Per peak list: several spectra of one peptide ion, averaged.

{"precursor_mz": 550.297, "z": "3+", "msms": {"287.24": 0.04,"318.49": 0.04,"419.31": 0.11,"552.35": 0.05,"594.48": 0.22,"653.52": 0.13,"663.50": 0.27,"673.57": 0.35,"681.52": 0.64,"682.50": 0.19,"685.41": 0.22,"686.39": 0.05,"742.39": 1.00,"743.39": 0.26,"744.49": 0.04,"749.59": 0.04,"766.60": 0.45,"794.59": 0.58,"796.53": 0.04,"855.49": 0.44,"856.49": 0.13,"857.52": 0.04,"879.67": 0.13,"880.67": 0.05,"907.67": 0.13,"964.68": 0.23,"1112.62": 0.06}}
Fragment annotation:
419.31,y3 +DER
685.41,y5 +HE
742.39,y6 +G
855.49,y7 +I
1112.62,y10 +GSI
594.48,b6
681.52,b7 +S
794.59,b8 +I
907.67,b9 +I
964.68,b10 +G
673.57,b13²⁺ +HED
287.24,y2-NH3
663.50,b7-H2O
653.52,a7
879.67,a9
682.50,b7 13C
686.39,y5 13C
743.39,y6 13C
856.49,y7 13C
First choice: RGPLLGSIIGHEDER, very strong, 99%
Modified residues: none | Share of listed intensity explained: 87%

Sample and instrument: Sample origin: Zea mays. Ion dissociation was performed by HCD. MS2 resolution: low (0.5 m/z tolerance).